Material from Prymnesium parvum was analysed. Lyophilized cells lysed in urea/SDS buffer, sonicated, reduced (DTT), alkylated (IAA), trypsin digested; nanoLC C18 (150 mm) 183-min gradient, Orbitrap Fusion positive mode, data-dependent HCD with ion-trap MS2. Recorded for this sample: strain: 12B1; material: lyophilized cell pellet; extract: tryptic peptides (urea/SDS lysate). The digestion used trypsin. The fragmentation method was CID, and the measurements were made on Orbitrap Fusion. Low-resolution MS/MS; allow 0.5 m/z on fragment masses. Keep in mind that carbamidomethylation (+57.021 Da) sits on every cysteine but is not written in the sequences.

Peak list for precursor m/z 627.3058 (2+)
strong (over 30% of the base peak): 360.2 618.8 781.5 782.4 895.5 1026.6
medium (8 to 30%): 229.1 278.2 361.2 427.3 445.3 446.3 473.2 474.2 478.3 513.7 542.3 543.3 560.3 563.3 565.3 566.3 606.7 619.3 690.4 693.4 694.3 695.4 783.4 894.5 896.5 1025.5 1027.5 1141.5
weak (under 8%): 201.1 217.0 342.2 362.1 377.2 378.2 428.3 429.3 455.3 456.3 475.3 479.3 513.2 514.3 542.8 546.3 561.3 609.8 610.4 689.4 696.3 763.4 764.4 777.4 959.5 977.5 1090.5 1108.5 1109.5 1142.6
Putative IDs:
#1 IDMLSESTVMK | secure, 99%
PTMs: none; Molecular formula: C52H92N12O19S2; Calculated monoisotopic mass: 1252.6043 Da; Precursor error: -5.8 ppm; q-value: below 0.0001; Neutral mass: 1252.597 Da; Order taken from the database: I1-D2, M10-K11
Fragment ions: 781.5 is y7 | 360.2 is b3 | 473.2 is b4 | 229.1 is b2 | 445.3 is a4 | 894.5 is y8 | 694.3 is y6 | 513.7 is y9^2+ | 565.3 is y5 | 542.3 is b5-18 | 478.3 is y4 | 278.2 is y2 | 1025.5 is y9 | 560.3 is b5 | 764.4 is y7-17 | 377.2 is y3 | 689.4 is b6 | 1090.5 is b10-17 | 201.1 is a2 | 455.3 is b4-18 | 342.2 is b3-18 | 763.4 is y7-18